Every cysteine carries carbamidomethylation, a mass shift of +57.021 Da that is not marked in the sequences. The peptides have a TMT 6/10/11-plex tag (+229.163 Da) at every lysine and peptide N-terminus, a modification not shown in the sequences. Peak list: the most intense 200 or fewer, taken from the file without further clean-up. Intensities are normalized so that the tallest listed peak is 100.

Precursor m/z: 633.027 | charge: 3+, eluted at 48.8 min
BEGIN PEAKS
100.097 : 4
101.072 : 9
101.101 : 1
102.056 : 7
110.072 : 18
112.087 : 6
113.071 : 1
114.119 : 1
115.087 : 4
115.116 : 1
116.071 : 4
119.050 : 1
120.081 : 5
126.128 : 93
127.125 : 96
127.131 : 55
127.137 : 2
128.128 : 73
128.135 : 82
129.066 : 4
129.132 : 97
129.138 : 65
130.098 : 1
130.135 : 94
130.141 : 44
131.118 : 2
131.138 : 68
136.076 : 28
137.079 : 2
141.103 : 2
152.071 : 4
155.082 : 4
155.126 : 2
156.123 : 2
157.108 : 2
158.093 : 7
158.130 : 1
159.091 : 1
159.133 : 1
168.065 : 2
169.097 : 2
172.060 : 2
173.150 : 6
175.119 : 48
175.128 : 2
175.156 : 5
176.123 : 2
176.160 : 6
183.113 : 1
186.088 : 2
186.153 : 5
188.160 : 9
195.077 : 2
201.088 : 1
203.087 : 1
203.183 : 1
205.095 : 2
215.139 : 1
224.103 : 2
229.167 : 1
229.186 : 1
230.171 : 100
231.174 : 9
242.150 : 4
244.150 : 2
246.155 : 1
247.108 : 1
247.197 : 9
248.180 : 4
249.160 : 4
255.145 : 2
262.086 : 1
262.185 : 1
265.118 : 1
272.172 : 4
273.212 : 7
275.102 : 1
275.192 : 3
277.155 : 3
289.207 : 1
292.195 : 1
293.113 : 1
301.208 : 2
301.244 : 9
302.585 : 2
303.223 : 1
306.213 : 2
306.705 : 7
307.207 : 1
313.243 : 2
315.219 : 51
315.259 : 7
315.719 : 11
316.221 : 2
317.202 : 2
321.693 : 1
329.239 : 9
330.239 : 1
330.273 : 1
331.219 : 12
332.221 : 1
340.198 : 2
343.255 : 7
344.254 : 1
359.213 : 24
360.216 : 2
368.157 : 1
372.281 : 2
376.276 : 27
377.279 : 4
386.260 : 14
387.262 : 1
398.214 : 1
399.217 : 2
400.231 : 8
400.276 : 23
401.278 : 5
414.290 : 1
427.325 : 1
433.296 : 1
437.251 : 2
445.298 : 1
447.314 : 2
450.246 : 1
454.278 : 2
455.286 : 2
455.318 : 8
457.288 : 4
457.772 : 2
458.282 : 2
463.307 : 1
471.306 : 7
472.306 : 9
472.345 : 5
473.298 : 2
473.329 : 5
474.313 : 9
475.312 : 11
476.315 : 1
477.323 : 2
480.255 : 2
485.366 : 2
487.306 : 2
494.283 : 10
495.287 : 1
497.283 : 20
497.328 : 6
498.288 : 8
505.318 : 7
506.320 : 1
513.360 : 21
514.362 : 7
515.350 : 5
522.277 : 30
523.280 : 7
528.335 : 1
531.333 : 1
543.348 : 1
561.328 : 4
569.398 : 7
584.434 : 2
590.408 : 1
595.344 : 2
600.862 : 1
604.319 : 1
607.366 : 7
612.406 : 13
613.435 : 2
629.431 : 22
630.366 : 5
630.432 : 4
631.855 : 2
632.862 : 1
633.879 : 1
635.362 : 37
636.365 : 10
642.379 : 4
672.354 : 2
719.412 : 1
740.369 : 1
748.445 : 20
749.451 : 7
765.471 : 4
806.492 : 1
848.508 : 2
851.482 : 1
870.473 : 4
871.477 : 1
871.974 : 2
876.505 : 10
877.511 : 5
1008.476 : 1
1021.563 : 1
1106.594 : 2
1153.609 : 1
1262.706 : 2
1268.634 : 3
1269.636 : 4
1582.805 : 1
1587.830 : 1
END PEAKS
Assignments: y1 (175.12) | y3 (629.43) | y3²⁺ (315.22) | y6 (1021.56) | y8 (1262.71) | b1 (359.21) | b2 (522.28) | b3 (635.36) | b4 (748.45) | b5 (876.51) | b7 (1153.61) | b8 (1268.63) | y1-H2O (157.11) | y1-NH3 (158.09) | y2-NH3 (515.35) | y3-NH3 (612.41) | y3-NH3²⁺ (306.71) | a1 (331.22) | a2 (494.28) | a3 (607.37) | a5 (848.51) | Imm-Q (101.07) | Imm-E (102.06) | Imm-R-NH3 (112.09) | Imm-Y (136.08) | intact tag (230.17) | reporter (126.13) | reporter (127.13) | reporter (127.13) | reporter (127.14) | reporter (128.13) | reporter (128.14) | reporter (129.13) | reporter (129.14) | reporter (130.14) | reporter (130.14) | reporter (131.14) | Imm-Y isotope (137.08) | y1 isotope (176.12) | intact tag isotope (231.17) | y3-NH3²⁺ isotope (307.21) | y3²⁺ isotope (315.72) | y3²⁺ 2nd isotope (316.22) | a1 isotope (332.22) | b1 isotope (360.22) | a2 isotope (495.29) | b2 isotope (523.28) | y3 isotope (630.43) | b3 isotope (636.37) | b4 isotope (749.45) | b5 isotope (877.51) | b8 isotope (1269.64)
Rank 1: EYLLQYNDPKR [99%]
Formula: C81[13C]8H139N19[15N]2O24; Bond coverage: 8 of 10; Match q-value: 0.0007; Protein match: NADH dehydrogenase [ubiquinone] 1 beta subcomplex subunit 4 (Ndufb4, Q9CQC7); Protein positions: 46-56; Observed mass: 1896.059 Da; Stretches of unproven order: Y6-N7, P9-K10

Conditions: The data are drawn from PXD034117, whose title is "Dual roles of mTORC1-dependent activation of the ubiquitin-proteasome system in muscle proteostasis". Taxonomy: Mus musculus. Experimental condition: material: skeletal muscle. Enzyme used for proteolysis: trypsin. Acquisition was done on Q Exactive HF.